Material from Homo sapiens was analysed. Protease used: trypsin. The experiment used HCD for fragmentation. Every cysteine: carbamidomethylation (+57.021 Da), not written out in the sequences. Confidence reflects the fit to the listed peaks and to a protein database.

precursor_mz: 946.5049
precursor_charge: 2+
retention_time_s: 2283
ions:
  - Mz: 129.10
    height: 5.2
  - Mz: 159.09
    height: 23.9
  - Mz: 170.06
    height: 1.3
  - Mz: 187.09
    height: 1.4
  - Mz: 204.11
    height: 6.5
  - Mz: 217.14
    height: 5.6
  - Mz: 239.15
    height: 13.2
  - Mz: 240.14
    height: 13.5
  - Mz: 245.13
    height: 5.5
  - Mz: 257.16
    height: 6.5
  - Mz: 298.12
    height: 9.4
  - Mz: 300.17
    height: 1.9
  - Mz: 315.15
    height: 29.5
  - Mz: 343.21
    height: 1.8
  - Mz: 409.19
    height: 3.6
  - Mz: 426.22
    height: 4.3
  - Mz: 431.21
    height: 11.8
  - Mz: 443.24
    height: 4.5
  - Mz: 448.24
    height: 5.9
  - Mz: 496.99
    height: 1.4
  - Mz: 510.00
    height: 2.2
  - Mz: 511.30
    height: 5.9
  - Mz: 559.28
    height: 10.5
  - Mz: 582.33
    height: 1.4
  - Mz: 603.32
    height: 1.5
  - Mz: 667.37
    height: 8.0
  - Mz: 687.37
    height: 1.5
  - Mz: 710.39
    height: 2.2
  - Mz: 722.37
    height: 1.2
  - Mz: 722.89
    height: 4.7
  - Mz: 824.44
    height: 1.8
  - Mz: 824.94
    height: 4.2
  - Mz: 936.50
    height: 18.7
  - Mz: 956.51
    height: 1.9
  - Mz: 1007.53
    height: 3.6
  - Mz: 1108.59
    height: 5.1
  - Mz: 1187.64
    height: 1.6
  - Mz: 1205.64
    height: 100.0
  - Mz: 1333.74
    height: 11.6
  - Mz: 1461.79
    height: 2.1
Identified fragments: imm. W = 159.09, a2 = 217.14, internal APA = 240.14, b2 = 245.13, internal QK = 257.16, internal LW = 300.17, internal WQ = 315.15, y3 = 343.21, b3 = 431.21, internal WQK = 443.24, y5 = 511.30, b4 = 559.28, y6 = 582.33, y12²⁺ = 603.32, y13²⁺ = 667.37, b5 = 687.37, y7 = 710.39, y14-NH3²⁺ = 722.89, y15²⁺ = 824.44, y9 = 936.50, b8 = 956.51, y10 = 1007.53, y11 = 1108.59, y12-H2O = 1187.64, y12 = 1205.64, y13 = 1333.74, y14 = 1461.79
Assignment: MLWQKPTAPEQAPAPAR, very strong, 99%
Bond coverage: 11 of 16; Residues whose order the peaks leave open: M1-L2, P9-E10, P13-A14, P15-R17